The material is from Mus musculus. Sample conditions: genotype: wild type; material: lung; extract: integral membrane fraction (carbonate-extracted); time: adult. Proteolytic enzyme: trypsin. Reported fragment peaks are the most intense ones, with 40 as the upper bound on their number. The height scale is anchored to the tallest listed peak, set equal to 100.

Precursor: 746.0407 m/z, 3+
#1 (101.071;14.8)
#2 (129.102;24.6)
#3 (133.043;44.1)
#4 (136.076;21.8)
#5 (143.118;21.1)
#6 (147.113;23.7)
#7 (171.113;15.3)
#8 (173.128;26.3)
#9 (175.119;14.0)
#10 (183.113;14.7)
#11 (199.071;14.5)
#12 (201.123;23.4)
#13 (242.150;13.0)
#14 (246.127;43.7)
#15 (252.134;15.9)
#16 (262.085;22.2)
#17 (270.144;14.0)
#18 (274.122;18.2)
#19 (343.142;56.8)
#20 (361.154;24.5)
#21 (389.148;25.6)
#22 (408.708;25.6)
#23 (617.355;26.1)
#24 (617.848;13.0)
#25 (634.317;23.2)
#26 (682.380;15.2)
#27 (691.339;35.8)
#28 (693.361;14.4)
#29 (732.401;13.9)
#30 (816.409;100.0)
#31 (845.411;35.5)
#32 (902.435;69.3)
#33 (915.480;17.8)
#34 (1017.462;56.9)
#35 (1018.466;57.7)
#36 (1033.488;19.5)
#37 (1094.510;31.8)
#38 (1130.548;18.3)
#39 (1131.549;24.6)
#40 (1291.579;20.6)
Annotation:
imm(Q): 101.07
y1-H2O: 129.10
imm(Y): 136.08
y1: 147.11
y7²⁺: 408.71
b7: 693.36
y7: 816.41
y8: 915.48
b11: 1094.51
Best hit: GKGSVYTAQSDVQVPENESIK
ID confidence: very likely
Runners-up: n/a
Mods: none; Formula: C95H154N26O36; Mass error: -0.7 ppm; Share of listed intensity explained: 25%; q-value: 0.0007; Neutral mass: 2235.100 Da; Order taken from the database: G1-T7, A8-D11, V12-Q13, P15-I20